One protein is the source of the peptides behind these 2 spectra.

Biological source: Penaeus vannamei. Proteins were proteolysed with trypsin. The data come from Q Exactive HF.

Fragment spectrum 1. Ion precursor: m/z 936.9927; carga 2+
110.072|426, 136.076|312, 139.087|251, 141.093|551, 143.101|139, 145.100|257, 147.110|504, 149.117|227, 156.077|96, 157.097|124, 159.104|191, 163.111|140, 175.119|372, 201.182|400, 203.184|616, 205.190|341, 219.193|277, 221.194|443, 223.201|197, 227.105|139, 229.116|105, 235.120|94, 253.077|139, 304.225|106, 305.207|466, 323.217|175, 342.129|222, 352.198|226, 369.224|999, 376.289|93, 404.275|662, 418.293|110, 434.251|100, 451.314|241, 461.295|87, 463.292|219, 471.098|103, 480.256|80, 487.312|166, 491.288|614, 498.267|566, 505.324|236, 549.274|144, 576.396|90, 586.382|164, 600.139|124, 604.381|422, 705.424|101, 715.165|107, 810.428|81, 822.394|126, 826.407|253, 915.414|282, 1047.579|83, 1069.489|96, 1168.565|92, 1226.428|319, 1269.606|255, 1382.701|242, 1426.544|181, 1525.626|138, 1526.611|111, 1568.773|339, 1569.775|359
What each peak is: 175.12 [y1 +R], 369.22 [y3 +PP], 498.27 [y4 +E], 826.41 [y7 +VND], 1069.49 [y9 +QD], 1168.57 [y10 +V], 1269.61 [y11 +T], 1382.70 [y12 +I], 491.29 [b1 +[iTRAQ8plex]-W], 604.38 [b2 +I], 705.42 [b3 +T], 1047.58 [b6 +VQD], 352.20 [y3-NH3], 480.26 [y4-H2O], 342.13 [int. DEP]
Candidate peptides:
* [iTRAQ8plex]-WITVQDVNDEPPR | 99%

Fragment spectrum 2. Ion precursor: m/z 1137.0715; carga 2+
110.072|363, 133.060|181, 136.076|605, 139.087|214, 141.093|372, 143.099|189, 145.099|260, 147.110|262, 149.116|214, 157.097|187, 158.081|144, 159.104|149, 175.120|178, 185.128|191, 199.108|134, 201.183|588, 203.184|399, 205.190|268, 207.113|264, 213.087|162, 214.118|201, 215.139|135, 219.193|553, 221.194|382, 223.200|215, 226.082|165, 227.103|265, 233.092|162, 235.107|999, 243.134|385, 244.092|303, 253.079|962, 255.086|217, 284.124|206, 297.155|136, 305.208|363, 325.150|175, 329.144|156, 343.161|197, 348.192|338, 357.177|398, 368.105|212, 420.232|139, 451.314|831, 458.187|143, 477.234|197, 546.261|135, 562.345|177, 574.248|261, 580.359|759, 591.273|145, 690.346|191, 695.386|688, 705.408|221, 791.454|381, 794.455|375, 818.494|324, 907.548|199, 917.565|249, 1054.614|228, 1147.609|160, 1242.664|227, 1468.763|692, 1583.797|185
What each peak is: 451.31 [y1 +K[iTRAQ8plex]], 580.36 [y2 +E], 695.39 [y3 +D], 794.46 [y4 +V], 907.55 [y5 +L], 1054.61 [y6 +F], 1242.66 [y8 +GM], 1468.76 [y10 +PE], 1583.80 [y11 +D], 235.11 [b2 +YA], 348.19 [b3 +L], 477.23 [b4 +E], 591.27 [b5 +N], 690.35 [b6 +V], 562.35 [y2-H2O], 574.25 [b5-NH3], 207.11 [a2], 284.12 [int. PEG], 325.15 [int. ENV-H2O], 329.14 [int. NVD], 343.16 [int. ENV], 357.18 [int. LEN], 458.19 [int. ENVD], 136.08 [imm Y]
Candidate peptides:
* YALENVDPEGMFLVDEK[iTRAQ8plex] | 99%

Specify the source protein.
Neural-cadherin (C7M84_013360, A0A3R7PEK9).

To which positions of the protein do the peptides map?
YALENVDPEGMFLVDEK (353-369), WITVQDVNDEPPR (929-941).

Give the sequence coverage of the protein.
The coverage comes to 30 of 1146 residues, or 3%.